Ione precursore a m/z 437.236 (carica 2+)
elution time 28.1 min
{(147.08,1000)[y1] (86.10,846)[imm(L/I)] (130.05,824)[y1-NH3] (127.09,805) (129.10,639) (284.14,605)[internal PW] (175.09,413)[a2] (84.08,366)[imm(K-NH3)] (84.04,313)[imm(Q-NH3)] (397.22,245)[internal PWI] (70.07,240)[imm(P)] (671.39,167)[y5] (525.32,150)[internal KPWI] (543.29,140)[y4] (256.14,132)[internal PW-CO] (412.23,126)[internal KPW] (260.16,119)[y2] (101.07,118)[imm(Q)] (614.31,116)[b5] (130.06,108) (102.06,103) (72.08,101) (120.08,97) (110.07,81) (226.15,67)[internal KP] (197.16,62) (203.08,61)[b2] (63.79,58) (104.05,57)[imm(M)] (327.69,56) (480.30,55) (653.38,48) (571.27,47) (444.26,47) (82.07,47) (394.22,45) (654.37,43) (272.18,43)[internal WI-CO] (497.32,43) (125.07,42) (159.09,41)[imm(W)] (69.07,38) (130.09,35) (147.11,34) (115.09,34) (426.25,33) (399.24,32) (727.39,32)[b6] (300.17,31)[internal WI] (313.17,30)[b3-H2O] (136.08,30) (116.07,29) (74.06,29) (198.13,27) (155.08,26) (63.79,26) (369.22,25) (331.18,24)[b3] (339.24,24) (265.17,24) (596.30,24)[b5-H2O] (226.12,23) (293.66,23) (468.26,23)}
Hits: {"AMKPWIQ": "70%", "something else": "30%"}
Neutral mass: 872.457 Da

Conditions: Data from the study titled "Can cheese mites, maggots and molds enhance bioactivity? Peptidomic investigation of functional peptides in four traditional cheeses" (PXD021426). The study's record names Bos taurus and Ovis aries. Experimental condition: material: cheese; extract: water extract, Folch upper phase, C18 SPE peptides. The protein sample was treated with trypsin for digestion. Instrument used: Q Exactive.